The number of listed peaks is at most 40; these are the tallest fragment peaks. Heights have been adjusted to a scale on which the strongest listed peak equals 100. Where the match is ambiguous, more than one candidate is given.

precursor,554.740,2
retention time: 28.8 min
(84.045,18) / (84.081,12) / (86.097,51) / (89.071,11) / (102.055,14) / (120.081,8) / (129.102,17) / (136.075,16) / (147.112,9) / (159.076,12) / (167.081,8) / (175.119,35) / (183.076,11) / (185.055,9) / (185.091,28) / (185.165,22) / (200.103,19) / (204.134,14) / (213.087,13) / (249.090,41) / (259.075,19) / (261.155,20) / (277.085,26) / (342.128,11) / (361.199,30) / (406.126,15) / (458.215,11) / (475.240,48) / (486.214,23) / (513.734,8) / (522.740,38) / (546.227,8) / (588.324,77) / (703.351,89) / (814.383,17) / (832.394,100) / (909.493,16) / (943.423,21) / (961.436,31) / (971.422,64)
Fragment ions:
| m/z | ion |
|---|---|
| 175.12 | y1 |
| 361.20 | y2 |
| 475.24 | y3 |
| 588.32 | y4 |
| 703.35 | y5 |
| 832.39 | y6 |
| 961.44 | y7 |
| 277.09 | b2 |
| 406.13 | b3 |
| 458.22 | y3-NH3 |
| 814.38 | y6-H2O |
| 943.42 | y7-H2O |
| 213.09 | b2-CH4SO |
| 259.08 | b2-H2O |
| 342.13 | b3-CH4SO |
| 249.09 | a2 |
| 522.74 | precursor-CH4SO²⁺ |
| 546.23 | precursor-NH3²⁺ |
| 84.05 | E-H2O immonium |
| 86.10 | L/I immonium |
| 102.06 | E immonium |
Candidate: M(ox)EEDLNWR
P(correct): 99%
Modified residues: oxidation on M1
Formula: C46H69N13O17S
Share of listed intensity explained: 69%
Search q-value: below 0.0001
Protein match: Ribosome assembly protein 1 (SMACR_00094, A0A8S8ZSA5)
Residues: 196-203
Order not shown by the fragments: none

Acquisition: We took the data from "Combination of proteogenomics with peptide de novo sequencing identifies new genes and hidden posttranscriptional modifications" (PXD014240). Sample: Sordaria macrospora. Conditions of this sample: strain: R19027 (wild type); genotype: wild type; genome: PRJNA391581; material: mycelium; time: 7 days; medium: BMM liquid medium; method: trypsin digestion, pH 8. Digest: trypsin.